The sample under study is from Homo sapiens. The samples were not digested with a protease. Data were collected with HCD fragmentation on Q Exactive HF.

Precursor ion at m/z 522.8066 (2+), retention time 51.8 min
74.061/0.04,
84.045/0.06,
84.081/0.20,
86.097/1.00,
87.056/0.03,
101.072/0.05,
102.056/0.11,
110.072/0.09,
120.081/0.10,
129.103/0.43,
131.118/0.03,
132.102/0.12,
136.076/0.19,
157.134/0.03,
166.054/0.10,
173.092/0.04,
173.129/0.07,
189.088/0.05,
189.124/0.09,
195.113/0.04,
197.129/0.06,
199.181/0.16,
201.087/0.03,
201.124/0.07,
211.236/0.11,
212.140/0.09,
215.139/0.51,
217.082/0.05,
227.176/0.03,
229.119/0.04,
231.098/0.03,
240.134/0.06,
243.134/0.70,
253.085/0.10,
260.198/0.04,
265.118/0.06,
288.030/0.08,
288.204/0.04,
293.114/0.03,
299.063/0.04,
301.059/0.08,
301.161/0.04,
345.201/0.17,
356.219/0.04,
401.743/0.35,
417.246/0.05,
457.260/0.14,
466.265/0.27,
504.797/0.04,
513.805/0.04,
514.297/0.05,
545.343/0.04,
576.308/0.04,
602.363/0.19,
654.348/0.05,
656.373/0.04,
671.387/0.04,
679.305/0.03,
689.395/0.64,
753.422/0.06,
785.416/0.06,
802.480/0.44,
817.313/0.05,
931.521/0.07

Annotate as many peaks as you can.
immonium E-H2O (84.045), immonium K-NH3 (84.081), immonium L/I (86.097), immonium E (102.056), y1 (132.102), int. IS-CO (173.129), int. IS (201.124), a2 (215.139), b2 (243.134), y2 (288.204), y6^2+ (345.201), b3 (356.219), y7^2+ (401.743), y3 (417.246), b8^2+ (457.260), y8^2+ (466.265), precursor-H2O^2+ (513.805), precursor-NH3^2+ (514.297), y4 (545.343), y5 (602.363), y6-H2O (671.387), y6 (689.395), y7 (802.480), y8 (931.521)

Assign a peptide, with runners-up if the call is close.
{"LEISGKERL": "99%"}